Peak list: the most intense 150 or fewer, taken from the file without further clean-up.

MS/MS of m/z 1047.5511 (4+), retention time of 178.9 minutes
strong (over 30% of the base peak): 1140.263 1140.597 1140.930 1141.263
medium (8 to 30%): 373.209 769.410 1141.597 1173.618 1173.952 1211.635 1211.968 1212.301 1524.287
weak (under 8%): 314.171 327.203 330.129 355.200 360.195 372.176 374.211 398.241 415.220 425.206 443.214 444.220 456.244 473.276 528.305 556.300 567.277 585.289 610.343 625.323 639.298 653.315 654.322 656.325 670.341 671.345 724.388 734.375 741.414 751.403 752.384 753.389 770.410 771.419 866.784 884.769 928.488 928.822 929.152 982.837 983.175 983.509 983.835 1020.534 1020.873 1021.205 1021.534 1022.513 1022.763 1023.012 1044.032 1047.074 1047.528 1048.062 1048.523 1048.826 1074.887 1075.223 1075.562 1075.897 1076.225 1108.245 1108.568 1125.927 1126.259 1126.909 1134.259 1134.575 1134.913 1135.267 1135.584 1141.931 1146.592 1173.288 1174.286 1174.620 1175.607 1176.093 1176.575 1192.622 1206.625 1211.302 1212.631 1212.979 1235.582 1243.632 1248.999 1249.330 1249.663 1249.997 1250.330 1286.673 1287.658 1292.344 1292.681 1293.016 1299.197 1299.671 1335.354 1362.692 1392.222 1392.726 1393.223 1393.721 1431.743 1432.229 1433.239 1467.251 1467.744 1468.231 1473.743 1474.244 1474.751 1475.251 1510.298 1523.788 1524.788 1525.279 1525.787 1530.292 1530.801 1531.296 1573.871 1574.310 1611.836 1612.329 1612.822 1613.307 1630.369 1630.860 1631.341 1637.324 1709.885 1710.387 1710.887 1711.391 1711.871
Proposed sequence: LAEELNVPVYLYGEAAQTPSRQTLPAIRAGEYEALPEK 90%
Calculated monoisotopic mass: 4186.1586 Da
Precursor mass error: +4.0 ppm
Protein: Formimidoyltransferase-cyclodeaminase (Ftcd, Q91XD4)
Measured neutral mass: 4186.175 Da
Assigned peaks: 314.171 [b3]; 327.203 [int LNV]; 330.129 [int AEE]; 355.200 [y3-H2O]; 360.195 [int PVY]; 372.176 [int EEL]; 373.209 [y3]; 374.211 [y3 13C]; 415.220 [a4]; 425.206 [b4-H2O]; 443.214 [b4]; 444.220 [b4 13C]; 456.244 [int ELNV]; 473.276 [int PVYL]; 528.305 [a5]; 556.300 [b5]; 653.315 [b6-NH3]; 654.322 [b6-NH3 13C]; 670.341 [b6]; 671.345 [b6 13C]; 741.414 [a7]; 751.403 [b7-H2O]; 752.384 [b7-NH3]; 753.389 [b7-NH3 13C]; 769.410 [b7]; 770.410 [b7 13C]; 771.419 [b7 13C2]; 928.488 [y26+++]; 928.822 [y26+++ 13C]; 929.152 [y26+++ 13C2]; 982.837 [y27+++]; 983.175 [y27+++ 13C]; 983.509 [y27+++ 13C2]; 983.835 [y27+++ 13C3]; 1020.534 [y28+++]; 1020.873 [y28+++ 13C]; 1021.205 [y28+++ 13C2]; 1021.534 [y28+++ 13C3]; 1074.887 [y29+++]; 1075.223 [y29+++ 13C]; 1075.562 [y29+++ 13C2]; 1075.897 [y29+++ 13C3]; 1140.263 [y31+++]; 1140.597 [y31+++ 13C]; 1140.930 [y31+++ 13C2]; 1141.263 [y31+++ 13C3]; 1173.288 [y32+++]; 1173.618 [y32+++ 13C]; 1173.952 [y32+++ 13C2]; 1174.286 [y32+++ 13C3]; 1206.625 [b22-H2O++]; 1211.302 [y33+++]; 1211.635 [y33+++ 13C]; 1211.968 [y33+++ 13C2]; 1212.301 [y33+++ 13C3]; 1248.999 [y34+++]; 1249.330 [y34+++ 13C]; 1249.663 [y34+++ 13C2]; 1249.997 [y34+++ 13C3]; 1299.197 [y24++]; 1362.692 [b25-NH3++]; 1392.222 [y26++]; 1392.726 [y26++ 13C]; 1393.223 [y26++ 13C2]; 1393.721 [y26++ 13C3]; 1473.743 [y27++]; 1474.244 [y27++ 13C]; 1474.751 [y27++ 13C2]; 1475.251 [y27++ 13C3]; 1530.292 [y28++]; 1530.801 [y28++ 13C]; 1531.296 [y28++ 13C2]; 1611.836 [y29++]; 1612.329 [y29++ 13C]; 1612.822 [y29++ 13C2]; 1709.885 [y31++]; 1710.387 [y31++ 13C]; 1710.887 [y31++ 13C2]; 1711.391 [y31++ 13C3]

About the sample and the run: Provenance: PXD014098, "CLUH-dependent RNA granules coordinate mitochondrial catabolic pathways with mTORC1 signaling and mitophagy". This sample is of Mus musculus origin. Experimental condition: material: primary hepatocytes; genotype: liver-specific Cluh knockout. Protein digestion was performed with trypsin. Note that the data were acquired on Q Exactive with HCD fragmentation.